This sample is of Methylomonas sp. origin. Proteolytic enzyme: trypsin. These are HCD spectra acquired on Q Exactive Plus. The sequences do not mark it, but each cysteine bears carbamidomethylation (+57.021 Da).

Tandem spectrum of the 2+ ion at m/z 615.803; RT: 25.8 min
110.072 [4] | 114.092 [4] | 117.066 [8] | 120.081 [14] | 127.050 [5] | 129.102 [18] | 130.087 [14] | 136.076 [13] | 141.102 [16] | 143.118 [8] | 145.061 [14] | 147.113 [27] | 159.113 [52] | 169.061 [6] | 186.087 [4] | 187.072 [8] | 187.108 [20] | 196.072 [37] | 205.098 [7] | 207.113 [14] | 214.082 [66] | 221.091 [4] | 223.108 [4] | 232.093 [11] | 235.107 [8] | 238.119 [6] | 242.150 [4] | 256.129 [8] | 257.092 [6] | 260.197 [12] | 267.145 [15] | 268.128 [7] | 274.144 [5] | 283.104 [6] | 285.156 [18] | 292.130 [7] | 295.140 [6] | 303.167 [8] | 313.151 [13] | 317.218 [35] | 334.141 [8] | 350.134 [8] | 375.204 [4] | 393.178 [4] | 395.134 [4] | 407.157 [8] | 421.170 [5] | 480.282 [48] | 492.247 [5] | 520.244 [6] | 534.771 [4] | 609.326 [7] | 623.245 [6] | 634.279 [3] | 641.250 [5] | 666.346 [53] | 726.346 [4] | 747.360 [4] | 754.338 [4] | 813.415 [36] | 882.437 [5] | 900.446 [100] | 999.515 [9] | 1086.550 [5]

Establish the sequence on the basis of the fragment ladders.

Precursor record: m/z 615.803 | charge 2+ | neutral mass 1229.591 Da.

y series, C-terminal residue first, counted from water plus a proton (19.018):
y1 147.113: +128.095 = K
y2 260.197: +113.084 = L/I
y3 317.218: +57.021 = G
y4 480.282: +163.064 = Y
y5 609.326: +129.044 = E
y6 666.346: +57.020 = G
y7 813.415: +147.069 = F
y8 900.446: +87.031 = S
y9 999.515: +99.069 = V
y10 1086.550: +87.035 = S
MH+ - last y ion: 144.05 = tentatively G + S, order unknown

Beginning at a proton (1.007), read the b ions from the N-terminus:
b2 145.061: +144.054 = tentatively G + S, order unknown
b3 232.093: +87.032 = S

From these steps alone: <144.054>SVSFGEYGLK. Leu and Ile weigh the same, so both are written L.

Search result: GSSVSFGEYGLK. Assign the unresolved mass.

144.054 Da is GS, whose residues add up to 144.053.
The peptide's calculated mass is 1229.593 Da.

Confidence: high
Annotated peaks: y8 (900.446) | b3-H2O (214.082) | y6 (666.346) | internal SV-CO (159.113) | y4 (480.282) | y7 (813.415) | y3 (317.218) | y1 (147.113) | internal SV (187.108) | y1-H2O (129.102) | internal SF-CO (207.113) | imm F (120.081) | y1-NH3 (130.087) | b2 (145.061) | b4-H2O (313.151) | imm Y (136.076) | y2 (260.197) | b3 (232.093) | y9 (999.515) | internal GEYG (407.157) | a2 (117.066) | internal SF (235.107) | internal FGE (334.141) | internal GEY (350.134) | internal GE (187.072) | y5 (609.326) | internal SFG (292.130) | internal FG (205.098) | internal GE-H2O (169.061) | internal SFGE (421.170) | y10 (1086.550) | b2-H2O (127.050) | y8-H2O (882.437) | internal YG (221.091) | y10-H2O²⁺ (534.771)